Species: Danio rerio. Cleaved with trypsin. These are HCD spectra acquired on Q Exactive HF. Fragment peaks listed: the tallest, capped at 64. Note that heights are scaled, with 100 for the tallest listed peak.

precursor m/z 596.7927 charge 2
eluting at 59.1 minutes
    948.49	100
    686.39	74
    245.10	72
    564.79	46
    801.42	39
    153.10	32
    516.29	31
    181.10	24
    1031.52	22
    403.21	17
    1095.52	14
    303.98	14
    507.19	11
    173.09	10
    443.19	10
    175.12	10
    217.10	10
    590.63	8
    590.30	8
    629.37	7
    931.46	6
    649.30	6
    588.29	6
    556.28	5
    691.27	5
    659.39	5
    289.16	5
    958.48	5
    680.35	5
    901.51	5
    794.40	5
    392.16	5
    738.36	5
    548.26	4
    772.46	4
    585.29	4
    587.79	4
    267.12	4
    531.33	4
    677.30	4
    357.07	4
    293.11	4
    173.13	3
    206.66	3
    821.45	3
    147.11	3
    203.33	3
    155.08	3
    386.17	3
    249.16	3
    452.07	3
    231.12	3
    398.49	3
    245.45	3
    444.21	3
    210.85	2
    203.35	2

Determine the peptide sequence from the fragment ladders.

Since the precursor at m/z 596.7927 has charge 2+, its neutral mass is 1191.571 Da.

From the C-terminus, the y series, with water plus one proton (19.018) as its origin:
y1 175.12: +156.10 = R
y2 289.16: +114.04 = N
y3 403.21: +114.05 = N
y4 516.29: +113.08 = L/I
y5 629.37: +113.08 = L/I
y6 686.39: +57.02 = G
y7 801.42: +115.03 = D
y8 948.49: +147.07 = F
y9 1095.52: +147.03 = M(+15.99)
Going from the last y ion to the whole peptide (MH+): 97.06 = P

The b series is read from the N-terminus and starts from a proton (1.007):
b2 245.10: +244.09 = a gap that could be M(+15.99) + P
b3 392.16: +147.06 = F
b4 507.19: +115.03 = D
b6 677.30: +170.11 = a gap that could be A + V, or G + L/I

Peptide match PM[+15.9949]FDGILNNR; calc. mass 1191.571 Da. Telling L from I takes more than these masses.

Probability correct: 99%
Identified fragments: 175.12: y1, 181.10: b2-CH4SO, 217.10: a2, 245.10: b2, 289.16: y2, 386.17: y3-NH3, 392.16: b3, 403.21: y3, 443.19: b4-CH4SO, 507.19: b4, 516.29: y4, 548.26: y9 2+, 564.79: prec-CH4SO 2+, 587.79: prec-H2O 2+, 588.29: prec-H2O 2+ isotope, 629.37: y5, 649.30: a6, 677.30: b6, 686.39: y6, 801.42: y7, 931.46: y8-NH3, 948.49: y8, 1031.52: y9-CH4SO, 1095.52: y9